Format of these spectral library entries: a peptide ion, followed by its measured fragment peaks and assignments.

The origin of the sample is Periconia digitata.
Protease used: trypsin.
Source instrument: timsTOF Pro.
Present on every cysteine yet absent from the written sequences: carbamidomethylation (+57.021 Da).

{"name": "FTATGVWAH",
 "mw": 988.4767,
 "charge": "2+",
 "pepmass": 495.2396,
 "mz_values": [221.131, 231.107, 286.143, 302.142, 332.159, 343.178, 364.182, 376.154, 385.221, 398.276, 412.703, 413.189, 413.304, 426.191, 438.155, 444.898, 452.234, 468.199, 472.322, 476.273, 478.217, 487.277, 501.247, 512.267, 515.256, 519.261, 540.295, 551.289, 558.298, 560.288, 569.277, 582.282, 586.294, 598.284, 614.293, 652.327, 659.365, 669.326, 670.325, 677.332, 679.353, 688.326, 706.324, 714.309, 716.853, 723.353, 727.384, 728.385, 731.337, 740.480, 741.201, 741.366, 744.333, 755.460, 767.559, 771.381, 803.472, 824.407, 842.408, 852.396, 876.395, 877.496, 878.407, 971.458],
 "intensity_values": [5, 2, 2, 4, 3, 2, 3, 4, 3, 2, 6, 15, 2, 2, 3, 2, 5, 2, 3, 3, 2, 8, 3, 6, 12, 2, 5, 5, 8, 5, 31, 2, 18, 2, 5, 3, 5, 5, 41, 4, 2, 4, 3, 5, 3, 7, 2, 6, 11, 2, 3, 100, 3, 21, 2, 5, 4, 4, 21, 2, 4, 4, 3, 8],
 "ann": ["", "b2-H2O", "", "", "", "", "", "", "", "", "y8-H2O++", "y3", "", "", "", "", "", "", "", "", "", "", "", "", "", "", "", "", "", "", "y5", "", "", "", "", "", "", "", "y6", "", "", "", "", "", "", "y7-H2O", "", "", "", "", "", "y7", "", "", "", "", "", "y8-H2O", "y8", "", "", "", "", ""]}
ID confidence: 0.99